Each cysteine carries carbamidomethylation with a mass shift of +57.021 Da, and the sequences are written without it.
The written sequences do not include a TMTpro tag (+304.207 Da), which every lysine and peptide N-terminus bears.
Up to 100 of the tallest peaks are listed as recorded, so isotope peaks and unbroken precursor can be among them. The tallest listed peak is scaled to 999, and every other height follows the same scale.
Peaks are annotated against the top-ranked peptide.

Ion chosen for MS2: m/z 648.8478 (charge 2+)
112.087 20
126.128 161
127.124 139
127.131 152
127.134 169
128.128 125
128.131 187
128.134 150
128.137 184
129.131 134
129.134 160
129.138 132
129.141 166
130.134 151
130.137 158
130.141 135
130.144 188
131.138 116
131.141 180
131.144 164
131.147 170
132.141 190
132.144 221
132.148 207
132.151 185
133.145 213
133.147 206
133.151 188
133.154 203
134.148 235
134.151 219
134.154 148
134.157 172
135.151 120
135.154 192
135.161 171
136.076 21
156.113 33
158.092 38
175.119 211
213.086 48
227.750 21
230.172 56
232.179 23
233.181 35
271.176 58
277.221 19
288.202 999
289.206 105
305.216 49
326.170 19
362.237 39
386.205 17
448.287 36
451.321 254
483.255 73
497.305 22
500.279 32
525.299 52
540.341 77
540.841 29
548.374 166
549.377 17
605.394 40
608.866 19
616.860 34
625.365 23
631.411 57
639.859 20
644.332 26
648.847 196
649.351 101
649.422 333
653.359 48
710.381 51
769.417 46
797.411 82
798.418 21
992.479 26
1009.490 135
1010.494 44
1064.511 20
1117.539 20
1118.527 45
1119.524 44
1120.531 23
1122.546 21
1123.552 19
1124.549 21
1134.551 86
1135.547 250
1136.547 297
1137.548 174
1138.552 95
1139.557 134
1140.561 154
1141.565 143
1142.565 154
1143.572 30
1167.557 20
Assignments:
mz,ion
175.12,y1 +R
288.20,y2 +L
500.28,y4 +PD
644.33,y6 +GS
362.24,b1 +G
525.30,b2 +Y
653.36,b3 +Q
710.38,b4 +G
797.41,b5 +S
1009.49,b7 +PD
158.09,y1-NH3
271.18,y2-NH3
386.21,y3-NH3
483.26,y4-NH3
992.48,b7-NH3
497.31,a2
625.37,a3
769.42,a5
648.85,precursor++
213.09,int(PD)
326.17,int(PDL)
112.09,immonium R-NH3
136.08,immonium Y
305.22,intact tag
126.13,tag reporter
127.12,tag reporter
127.13,tag reporter
127.13,tag reporter
128.13,tag reporter
128.13,tag reporter
128.13,tag reporter
128.14,tag reporter
129.13,tag reporter
129.13,tag reporter
129.14,tag reporter
129.14,tag reporter
130.13,tag reporter
130.14,tag reporter
130.14,tag reporter
130.14,tag reporter
131.14,tag reporter
131.14,tag reporter
131.14,tag reporter
131.15,tag reporter
132.14,tag reporter
132.14,tag reporter
132.15,tag reporter
132.15,tag reporter
133.15,tag reporter
133.15,tag reporter
133.15,tag reporter
133.15,tag reporter
134.15,tag reporter
134.15,tag reporter
134.15,tag reporter
134.16,tag reporter
135.15,tag reporter
135.15,tag reporter
135.16,tag reporter
289.21,y2 M+1
649.35,precursor++ M+1
798.42,b5 M+1
1010.49,b7 M+1
Sequence: GYQGSPDLR
Conf.: confident, 99%
Modifications: only the fixed ones; Elemental formula: C50[13C]7H90N14[15N]2O18; Error: +1.2 ppm; Share of listed intensity explained: 74%; Bond coverage: 7 of 8; Protein: Dedicator of cytokinesis protein 6 (DOCK6, Q96HP0); Position in protein: 1588-1596; Measured neutral mass: 1295.681 Da; Order not shown by the fragments: P6-D7

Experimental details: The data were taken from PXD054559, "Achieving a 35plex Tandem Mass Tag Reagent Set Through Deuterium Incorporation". Sample origin: Homo sapiens. Cell lysis in 8 M urea/EPPS, reduction (TCEP), alkylation (iodoacetamide), chloroform-methanol precipitation, Lys-C/trypsin digestion, TMTpro/TMTproD labelling with bridge channel, pooling, Sep-Pak desalting; Orbitrap Exploris 480 / Eclipse LC-MS/MS. Conditions of this sample: material: cells. Digestion: trypsin. Fragmentation: HCD.